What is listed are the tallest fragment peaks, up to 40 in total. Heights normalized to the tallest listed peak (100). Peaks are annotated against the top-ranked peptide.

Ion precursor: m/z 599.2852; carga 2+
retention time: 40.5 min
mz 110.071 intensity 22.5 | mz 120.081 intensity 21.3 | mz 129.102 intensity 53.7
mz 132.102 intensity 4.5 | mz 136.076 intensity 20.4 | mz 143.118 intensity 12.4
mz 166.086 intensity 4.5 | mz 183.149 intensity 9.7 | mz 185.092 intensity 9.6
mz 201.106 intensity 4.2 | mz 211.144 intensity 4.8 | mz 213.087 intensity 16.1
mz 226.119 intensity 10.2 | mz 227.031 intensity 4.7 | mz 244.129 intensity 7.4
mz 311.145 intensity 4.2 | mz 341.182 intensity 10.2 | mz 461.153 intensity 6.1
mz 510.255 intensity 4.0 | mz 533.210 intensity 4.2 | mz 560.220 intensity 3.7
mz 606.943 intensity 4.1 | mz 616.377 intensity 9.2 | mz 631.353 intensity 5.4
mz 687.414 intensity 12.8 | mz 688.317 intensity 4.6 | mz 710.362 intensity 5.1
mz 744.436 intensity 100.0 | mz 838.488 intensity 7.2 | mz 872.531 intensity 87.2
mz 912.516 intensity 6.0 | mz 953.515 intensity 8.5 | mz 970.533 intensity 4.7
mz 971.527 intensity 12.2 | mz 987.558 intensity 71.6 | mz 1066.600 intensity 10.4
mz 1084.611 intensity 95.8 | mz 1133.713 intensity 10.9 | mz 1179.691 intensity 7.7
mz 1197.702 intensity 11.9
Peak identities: nothing assigned
Candidate peptides: none found
Measured neutral mass: 1196.556 Da
Some peaks fit a peptide that may have been co-isolated: LPDKGAQRLSL/2 at m/z 599.35, with y1 132.102, b2 211.144, y5 616.377, y6 687.414, y7 744.436, y8 872.531, y9 987.558, b10 1066.600, y10 1084.611

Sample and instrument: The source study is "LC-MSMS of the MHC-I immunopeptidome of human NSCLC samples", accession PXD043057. Taxon: Homo sapiens. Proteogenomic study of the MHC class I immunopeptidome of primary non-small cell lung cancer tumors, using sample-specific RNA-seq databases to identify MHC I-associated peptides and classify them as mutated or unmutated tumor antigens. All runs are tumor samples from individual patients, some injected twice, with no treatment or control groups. Recorded for this sample: material: lung tumor tissue; clinical group: non-small cell lung carcinoma; extract: MHC class I immunoprecipitation (W6/32), eluted peptides. No protease digestion was performed before the peptides were measured. Data were collected on orbitrap.